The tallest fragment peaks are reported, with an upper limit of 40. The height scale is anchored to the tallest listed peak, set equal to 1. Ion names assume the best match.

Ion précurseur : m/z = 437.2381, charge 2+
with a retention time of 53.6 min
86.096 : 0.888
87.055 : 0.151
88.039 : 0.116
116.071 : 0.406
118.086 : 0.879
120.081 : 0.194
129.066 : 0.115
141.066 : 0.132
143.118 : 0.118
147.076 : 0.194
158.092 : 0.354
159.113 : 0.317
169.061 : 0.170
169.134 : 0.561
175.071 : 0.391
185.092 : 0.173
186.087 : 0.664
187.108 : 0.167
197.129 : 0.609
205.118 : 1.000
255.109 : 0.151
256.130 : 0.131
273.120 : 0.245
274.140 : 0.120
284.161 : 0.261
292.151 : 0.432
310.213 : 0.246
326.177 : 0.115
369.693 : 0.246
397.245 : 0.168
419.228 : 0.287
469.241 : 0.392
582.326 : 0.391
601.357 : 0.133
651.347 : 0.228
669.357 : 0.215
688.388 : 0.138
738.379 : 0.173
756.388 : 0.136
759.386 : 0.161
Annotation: 205.118 y2 | 86.096 imm. L/I | 118.086 y1 | 186.087 b2 | 197.129 int(PV) | 169.134 int(PV-CO) | 292.151 y3 | 469.241 b5 | 582.326 b6 | 175.071 int(SS) | 158.092 a2 | 284.161 int(SPV) | 310.213 int(PVI) | 273.120 b3 | 651.347 b7-H2O | 669.357 b7 | 147.076 int(SS-CO) | 185.092 int(SP) | 738.379 b8-H2O | 169.061 b2-NH3 | 397.245 int(SPVI) | 187.108 y2-H2O | 87.055 a1 | 255.109 b3-H2O | 688.388 y7 | 756.388 b8 | 601.357 y6 | 256.130 int(ASP) | 274.140 y3-H2O
Putative peptide: NASPVISSV (prob. 99%)
Mods: none; Molecular formula: C37H64N10O14; Calculated monoisotopic mass: 872.4603 Da; Precursor error: +1.5 ppm; Explained intensity: 82%; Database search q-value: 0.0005; From protein: Msx2-interacting protein (SPEN, Q96T58); Protein's organism: Homo sapiens; Residues the ladder does not order: N1-A2, P4-V5

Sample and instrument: Biological source: Homo sapiens. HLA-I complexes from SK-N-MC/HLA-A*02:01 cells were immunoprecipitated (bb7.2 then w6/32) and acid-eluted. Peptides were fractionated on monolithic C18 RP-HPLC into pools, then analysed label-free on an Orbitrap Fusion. The sample: run type: fraction series; strain: SK-N-MC expressing HLA-A*02:01; material: cells; health: Ewing sarcoma; treatment: interferon gamma; dose: 100 IU/mL; time: 24 h; extract: HLA class I peptides (bb7.2 immunoprecipitation); fraction: 4. Which protease was used? None; the peptides were measured undigested. Data were collected with HCD fragmentation on Orbitrap Fusion.